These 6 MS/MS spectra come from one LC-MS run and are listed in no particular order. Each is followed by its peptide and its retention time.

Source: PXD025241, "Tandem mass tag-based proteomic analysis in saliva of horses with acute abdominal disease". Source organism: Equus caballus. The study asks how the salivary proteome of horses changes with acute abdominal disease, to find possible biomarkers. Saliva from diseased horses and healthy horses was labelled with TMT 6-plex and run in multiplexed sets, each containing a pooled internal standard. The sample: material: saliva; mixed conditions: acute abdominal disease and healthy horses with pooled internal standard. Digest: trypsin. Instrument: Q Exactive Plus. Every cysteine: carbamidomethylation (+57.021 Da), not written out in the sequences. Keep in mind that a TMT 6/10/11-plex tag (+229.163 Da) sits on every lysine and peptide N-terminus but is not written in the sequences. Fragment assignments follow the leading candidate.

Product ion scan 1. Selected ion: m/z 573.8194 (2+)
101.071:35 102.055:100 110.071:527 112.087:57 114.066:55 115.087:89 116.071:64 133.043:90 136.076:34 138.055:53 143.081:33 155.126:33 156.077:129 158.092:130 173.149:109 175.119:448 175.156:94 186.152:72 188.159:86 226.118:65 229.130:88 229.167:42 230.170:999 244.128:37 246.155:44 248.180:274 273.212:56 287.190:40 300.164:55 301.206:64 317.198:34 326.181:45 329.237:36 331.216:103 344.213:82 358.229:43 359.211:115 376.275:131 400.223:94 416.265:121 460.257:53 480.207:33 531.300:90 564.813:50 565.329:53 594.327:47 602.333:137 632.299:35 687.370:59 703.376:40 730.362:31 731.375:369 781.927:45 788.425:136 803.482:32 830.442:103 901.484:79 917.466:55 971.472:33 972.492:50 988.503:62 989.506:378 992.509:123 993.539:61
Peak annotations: 175.119 (y1); 246.155 (y2); 317.198 (y3); 416.265 (y4); 687.370 (y7); 788.425 (y8); 359.211 (b1); 460.257 (b2); 531.300 (b3); 602.333 (b4); 731.375 (b5); 830.442 (b6); 901.484 (b7); 158.092 (y1-NH3); 229.130 (y2-NH3); 300.164 (y3-NH3); 331.216 (a1); 703.376 (a5); 564.813 (precursor-H2O++); 226.118 (internal TAA-H2O); 244.128 (internal TAA); 102.055 (Imm-E); 112.087 (Imm-R-NH3); 230.170 (tag ion)
Rank 1: ETAAEVAAR, probability 0.99
RT: 45.8 min

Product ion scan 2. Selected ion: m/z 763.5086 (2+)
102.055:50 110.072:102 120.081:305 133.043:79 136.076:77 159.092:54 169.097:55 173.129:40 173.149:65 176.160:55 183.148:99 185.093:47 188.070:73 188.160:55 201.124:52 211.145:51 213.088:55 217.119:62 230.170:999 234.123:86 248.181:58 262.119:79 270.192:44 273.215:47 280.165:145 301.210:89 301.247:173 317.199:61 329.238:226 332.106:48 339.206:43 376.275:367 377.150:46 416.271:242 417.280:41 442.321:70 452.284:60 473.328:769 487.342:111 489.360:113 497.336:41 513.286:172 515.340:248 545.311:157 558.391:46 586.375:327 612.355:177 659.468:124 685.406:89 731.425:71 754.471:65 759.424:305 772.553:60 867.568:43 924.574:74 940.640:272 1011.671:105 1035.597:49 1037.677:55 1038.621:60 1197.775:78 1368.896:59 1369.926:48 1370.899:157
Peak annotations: 376.275 (y1); 489.360 (y2); 659.468 (y4); 772.553 (y5); 940.640 (y7); 1011.671 (y8); 1197.775 (y10); 329.238 (b1); 416.271 (b2); 515.340 (b3); 586.375 (b4); 754.471 (b6); 924.574 (b8); 497.336 (b3-H2O); 301.247 (a1); 487.342 (a3); 452.284 (internal PALGL); 230.170 (tag ion)
Rank 1: VSVAPALGLIK, probability 0.99
RT: 94.2 min

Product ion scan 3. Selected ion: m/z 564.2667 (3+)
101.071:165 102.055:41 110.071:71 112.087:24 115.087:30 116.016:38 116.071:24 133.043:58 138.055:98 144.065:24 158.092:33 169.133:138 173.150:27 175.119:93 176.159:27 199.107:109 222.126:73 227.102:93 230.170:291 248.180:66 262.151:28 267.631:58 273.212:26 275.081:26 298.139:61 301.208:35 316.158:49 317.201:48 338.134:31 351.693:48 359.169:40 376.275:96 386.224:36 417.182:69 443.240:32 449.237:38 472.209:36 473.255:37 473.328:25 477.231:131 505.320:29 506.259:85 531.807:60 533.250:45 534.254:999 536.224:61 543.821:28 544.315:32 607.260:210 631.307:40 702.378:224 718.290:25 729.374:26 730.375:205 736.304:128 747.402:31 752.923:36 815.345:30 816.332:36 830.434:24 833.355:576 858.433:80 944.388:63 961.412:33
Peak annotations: 175.119 (y1); 262.151 (y2); 536.224 (y4); 607.260 (y5); 736.304 (y6); 833.355 (y7); 417.182 (y7++); 961.412 (y8); 317.201 (b1); 477.231 (b2); 534.254 (b3); 631.307 (b4); 730.375 (b5); 858.433 (b6); 158.092 (y1-NH3); 359.169 (y3-NH3); 718.290 (y6-H2O); 815.345 (y7-H2O); 816.332 (y7-NH3); 944.388 (y8-NH3); 472.209 (y8-H2O++); 449.237 (a2); 506.259 (a3); 702.378 (a5); 830.434 (a6); 199.107 (internal PE-CO); 227.102 (internal PE); 275.081 (internal CN); 298.139 (internal PEA); 101.071 (Imm-Q); 102.055 (Imm-E); 112.087 (Imm-R-NH3); 133.043 (Imm-C(cam)); 230.170 (tag ion)
Rank 1: SCGPVQPEACNSR, probability 0.99
RT: 45.8 min

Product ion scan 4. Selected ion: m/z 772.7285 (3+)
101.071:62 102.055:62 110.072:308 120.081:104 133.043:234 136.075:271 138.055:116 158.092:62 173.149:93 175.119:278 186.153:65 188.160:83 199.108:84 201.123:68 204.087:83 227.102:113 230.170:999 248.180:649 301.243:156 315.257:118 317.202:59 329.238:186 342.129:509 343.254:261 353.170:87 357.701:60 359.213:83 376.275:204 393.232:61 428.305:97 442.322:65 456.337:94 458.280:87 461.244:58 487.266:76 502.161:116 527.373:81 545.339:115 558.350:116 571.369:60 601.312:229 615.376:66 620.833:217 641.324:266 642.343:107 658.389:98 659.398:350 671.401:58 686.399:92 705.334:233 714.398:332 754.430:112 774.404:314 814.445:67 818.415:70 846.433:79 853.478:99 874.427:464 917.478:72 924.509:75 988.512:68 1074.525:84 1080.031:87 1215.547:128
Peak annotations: 175.119 (y1); 461.244 (y4); 705.334 (y6); 353.170 (y6++); 818.415 (y7); 917.478 (y8); 988.512 (y9); 359.213 (b1); 487.266 (b2); 601.312 (b3); 714.398 (b4); 874.427 (b5); 1215.547 (b8); 158.092 (y1-NH3); 686.399 (a4); 846.433 (a5); 342.129 (internal PED); 502.161 (internal CPED); 101.071 (Imm-Q); 102.055 (Imm-E); 133.043 (Imm-C(cam)); 230.170 (tag ion)
Rank 1: EQNICPEDLAVIPM(ox)TANR, probability 0.90
RT: 82.2 min

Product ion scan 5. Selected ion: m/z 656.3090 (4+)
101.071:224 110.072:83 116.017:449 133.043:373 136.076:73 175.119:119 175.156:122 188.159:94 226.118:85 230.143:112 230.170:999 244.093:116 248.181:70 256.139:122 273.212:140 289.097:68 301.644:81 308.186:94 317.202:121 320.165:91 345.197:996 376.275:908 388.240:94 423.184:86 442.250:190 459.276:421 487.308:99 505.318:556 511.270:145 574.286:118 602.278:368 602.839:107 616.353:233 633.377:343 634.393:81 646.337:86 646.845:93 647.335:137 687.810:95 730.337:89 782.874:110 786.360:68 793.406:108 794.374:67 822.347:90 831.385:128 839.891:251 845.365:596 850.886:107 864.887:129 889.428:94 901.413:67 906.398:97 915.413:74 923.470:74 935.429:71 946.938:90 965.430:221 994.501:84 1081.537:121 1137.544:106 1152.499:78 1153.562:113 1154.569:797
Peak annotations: 376.275 (y1); 505.318 (y2); 633.377 (y3); 793.406 (y4); 782.874 (y10++); 839.891 (y11++); 889.428 (y12++); 946.938 (y13++); 345.197 (b1); 442.250 (b2); 602.278 (b3); 730.337 (b4); 845.365 (b5); 687.810 (b9++); 864.887 (b12++); 915.413 (b13++); 487.308 (y2-H2O); 616.353 (y3-NH3); 308.186 (y3-H2O++); 831.385 (y11-NH3++); 906.398 (b13-H2O++); 317.202 (a1); 574.286 (a3); 226.118 (internal PQ); 244.093 (internal QD); 289.097 (internal CQ); 101.071 (Imm-Q); 133.043 (Imm-C(cam)); 230.170 (tag ion)
Rank 1: DPCQDVNCRPQETCQEK, probability 0.99
RT: 51.4 min

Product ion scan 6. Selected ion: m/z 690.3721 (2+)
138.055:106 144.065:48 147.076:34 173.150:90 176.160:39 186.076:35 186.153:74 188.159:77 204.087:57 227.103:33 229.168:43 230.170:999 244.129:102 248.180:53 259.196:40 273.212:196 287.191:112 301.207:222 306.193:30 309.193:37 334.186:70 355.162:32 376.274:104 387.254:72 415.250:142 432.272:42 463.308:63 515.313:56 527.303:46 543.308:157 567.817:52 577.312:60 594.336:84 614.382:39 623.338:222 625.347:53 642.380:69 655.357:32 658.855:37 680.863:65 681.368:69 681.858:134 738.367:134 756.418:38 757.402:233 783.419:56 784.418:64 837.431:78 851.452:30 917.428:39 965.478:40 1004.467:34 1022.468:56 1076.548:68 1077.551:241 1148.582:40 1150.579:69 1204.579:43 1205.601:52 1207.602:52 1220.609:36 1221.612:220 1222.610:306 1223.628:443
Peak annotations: 376.274 (y1); 463.308 (y2); 623.338 (y3); 738.367 (y4); 837.431 (y5); 287.191 (b1); 415.250 (b2); 543.308 (b3); 642.380 (b4); 757.402 (b5); 917.428 (b6); 1004.467 (b7); 625.347 (b4-NH3); 259.196 (a1); 387.254 (a2); 515.313 (a3); 614.382 (a4); 681.368 (precursor-H2O++); 681.858 (precursor-NH3++); 230.170 (tag ion)
Rank 1: GQQVDCSK, probability 0.99
RT: 44.5 min